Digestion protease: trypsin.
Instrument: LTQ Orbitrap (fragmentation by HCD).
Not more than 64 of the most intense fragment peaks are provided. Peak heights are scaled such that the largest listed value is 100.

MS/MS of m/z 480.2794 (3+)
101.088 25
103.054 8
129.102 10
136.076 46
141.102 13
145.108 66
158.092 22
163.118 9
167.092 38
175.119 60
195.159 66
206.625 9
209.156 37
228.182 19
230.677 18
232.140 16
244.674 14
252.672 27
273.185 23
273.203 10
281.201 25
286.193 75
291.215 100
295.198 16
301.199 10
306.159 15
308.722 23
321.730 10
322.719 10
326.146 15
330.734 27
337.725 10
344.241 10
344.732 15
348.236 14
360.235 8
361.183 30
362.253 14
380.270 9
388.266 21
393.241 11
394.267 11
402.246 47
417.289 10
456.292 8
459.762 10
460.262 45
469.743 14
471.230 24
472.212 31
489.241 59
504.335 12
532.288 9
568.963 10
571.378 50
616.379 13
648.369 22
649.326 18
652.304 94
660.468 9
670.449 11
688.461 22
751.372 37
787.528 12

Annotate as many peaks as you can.
175.119 -> y1; 361.183 -> y3; 489.241 -> y4; 652.304 -> y5; 751.372 -> y6; 209.156 -> b1^2+; 244.674 -> b2^2+; 295.198 -> b3^2+; 688.461 -> b4; 344.732 -> b4^2+; 787.528 -> b5; 394.267 -> b5^2+; 158.092 -> y1-17; 471.230 -> y4-18; 472.212 -> y4-17; 571.378 -> b3-18; 286.193 -> b3-18^2+; 670.449 -> b4-18; 660.468 -> a4; 136.076 -> Imm-Y; 145.108 -> tag ion

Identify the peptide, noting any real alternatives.
[iTRAQ4plex]-K[iTRAQ4plex]ATVVYQGER (secure)

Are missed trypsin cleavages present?
1, after K1.